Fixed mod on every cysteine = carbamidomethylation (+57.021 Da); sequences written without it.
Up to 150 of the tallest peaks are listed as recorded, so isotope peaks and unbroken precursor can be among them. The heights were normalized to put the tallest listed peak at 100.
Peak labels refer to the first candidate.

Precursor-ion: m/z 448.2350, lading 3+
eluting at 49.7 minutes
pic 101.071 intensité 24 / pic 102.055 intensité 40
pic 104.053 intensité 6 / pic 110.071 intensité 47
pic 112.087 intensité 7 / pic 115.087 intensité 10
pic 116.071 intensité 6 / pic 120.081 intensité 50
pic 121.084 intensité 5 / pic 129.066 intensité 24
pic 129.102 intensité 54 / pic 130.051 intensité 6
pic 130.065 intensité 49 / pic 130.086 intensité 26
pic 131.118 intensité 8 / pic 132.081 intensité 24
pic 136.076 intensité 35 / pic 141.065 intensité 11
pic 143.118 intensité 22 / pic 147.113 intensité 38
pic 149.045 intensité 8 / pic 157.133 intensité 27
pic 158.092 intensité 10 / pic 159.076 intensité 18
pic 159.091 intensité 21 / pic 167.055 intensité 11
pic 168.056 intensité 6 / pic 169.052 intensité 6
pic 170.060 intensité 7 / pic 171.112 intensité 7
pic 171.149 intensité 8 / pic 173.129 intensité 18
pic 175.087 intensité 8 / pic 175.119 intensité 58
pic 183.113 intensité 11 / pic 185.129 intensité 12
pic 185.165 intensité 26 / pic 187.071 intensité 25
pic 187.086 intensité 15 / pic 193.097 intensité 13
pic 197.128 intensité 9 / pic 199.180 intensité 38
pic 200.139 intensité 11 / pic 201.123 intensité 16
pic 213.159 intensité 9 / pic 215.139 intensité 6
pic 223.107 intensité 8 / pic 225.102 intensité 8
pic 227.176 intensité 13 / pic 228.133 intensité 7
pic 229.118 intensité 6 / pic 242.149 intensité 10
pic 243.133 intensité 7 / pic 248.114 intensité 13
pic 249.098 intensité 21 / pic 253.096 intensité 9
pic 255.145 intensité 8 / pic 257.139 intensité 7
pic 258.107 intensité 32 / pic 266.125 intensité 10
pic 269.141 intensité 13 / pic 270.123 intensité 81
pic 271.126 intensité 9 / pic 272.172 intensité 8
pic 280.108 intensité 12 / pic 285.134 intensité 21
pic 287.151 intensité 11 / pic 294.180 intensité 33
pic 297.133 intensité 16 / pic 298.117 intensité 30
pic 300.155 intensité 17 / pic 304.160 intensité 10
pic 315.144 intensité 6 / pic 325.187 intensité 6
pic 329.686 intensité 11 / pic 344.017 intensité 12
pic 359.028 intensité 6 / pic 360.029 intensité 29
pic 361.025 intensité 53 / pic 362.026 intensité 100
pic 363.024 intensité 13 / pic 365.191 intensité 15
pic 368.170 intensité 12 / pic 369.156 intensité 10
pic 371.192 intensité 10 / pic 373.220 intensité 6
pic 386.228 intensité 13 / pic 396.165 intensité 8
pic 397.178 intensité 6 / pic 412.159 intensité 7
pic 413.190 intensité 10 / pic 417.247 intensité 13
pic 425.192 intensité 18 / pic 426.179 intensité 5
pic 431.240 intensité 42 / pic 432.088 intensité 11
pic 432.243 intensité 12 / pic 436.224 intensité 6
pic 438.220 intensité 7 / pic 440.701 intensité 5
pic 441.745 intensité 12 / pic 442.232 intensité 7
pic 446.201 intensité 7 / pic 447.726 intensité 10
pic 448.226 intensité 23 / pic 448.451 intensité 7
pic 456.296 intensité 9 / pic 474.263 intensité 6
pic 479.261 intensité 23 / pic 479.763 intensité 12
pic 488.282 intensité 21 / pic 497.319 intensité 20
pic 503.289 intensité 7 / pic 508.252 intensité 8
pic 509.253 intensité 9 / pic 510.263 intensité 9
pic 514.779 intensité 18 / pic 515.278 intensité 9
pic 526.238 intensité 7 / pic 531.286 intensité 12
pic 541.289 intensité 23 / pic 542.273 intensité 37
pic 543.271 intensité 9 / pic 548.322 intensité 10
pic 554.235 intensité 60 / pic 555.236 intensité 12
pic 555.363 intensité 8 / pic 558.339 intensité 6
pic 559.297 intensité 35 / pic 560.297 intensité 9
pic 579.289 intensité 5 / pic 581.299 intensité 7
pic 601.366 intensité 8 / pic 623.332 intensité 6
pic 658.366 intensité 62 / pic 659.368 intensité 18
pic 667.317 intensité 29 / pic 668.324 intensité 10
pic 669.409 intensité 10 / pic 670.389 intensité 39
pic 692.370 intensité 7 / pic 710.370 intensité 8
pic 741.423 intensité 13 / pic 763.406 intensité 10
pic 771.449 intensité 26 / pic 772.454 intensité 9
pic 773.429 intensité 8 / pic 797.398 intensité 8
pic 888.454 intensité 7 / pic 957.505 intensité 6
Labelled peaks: 147.113 y1+; 294.180 y2+; 431.240 y3+; 559.297 y4+; 658.366 y5+; 329.686 y5++; 771.449 y6+; 386.228 y6++; 957.505 y8+; 479.261 y8++; 514.779 y9++; 315.144 b2+; 129.102 y1-H2O+; 130.086 y1-NH3+; 541.289 y4-H2O+; 542.273 y4-NH3+; 441.745 y7-H2O++; 297.133 b2-H2O+; 298.117 b2-NH3+; 368.170 b3-H2O+; 369.156 b3-NH3+; 425.192 b4-H2O+; 426.179 b4-NH3+; 554.235 b5-H2O+; 667.317 b6-H2O+; 101.071 a1+; 287.151 a2+; 442.232 prec-H2O+++; 258.107 internal AGE; 300.155 internal GEL; 365.191 internal VQH; 371.192 internal AGEL; 413.190 internal QHF; 102.055 imm(E); 110.071 imm(H); 120.081 imm(F); 159.091 imm(W); 121.084 imm(F) 13C; 432.243 y3+ 13C; 479.763 y8++ 13C; 515.278 y9++ 13C; 555.236 b5-H2O+ 13C; 560.297 y4+ 13C; 659.368 y5+ 13C; 668.324 b6-H2O+ 13C; 772.454 y6+ 13C
Sequence: QWAGELVQHFK
Reliability: confident, 99%
Molecular formula: C63H91N17O16 | Calculated monoisotopic mass: 1341.6830 Da | Explained intensity: 41% | Bond coverage: 8 of 10 | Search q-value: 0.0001 | Order taken from the database: Q1-W2, G4-E5

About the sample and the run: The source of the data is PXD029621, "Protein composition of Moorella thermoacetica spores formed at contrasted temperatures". The material is from Moorella thermoacetica ATCC 39073. Sample details: strain: ATCC 39073; material: spores; treatment: sporulation at 55 °C; medium: meat liver agar; extract: total spore protein extract. The protease here was trypsin. Instrument: Exactive Plus (fragmentation by HCD).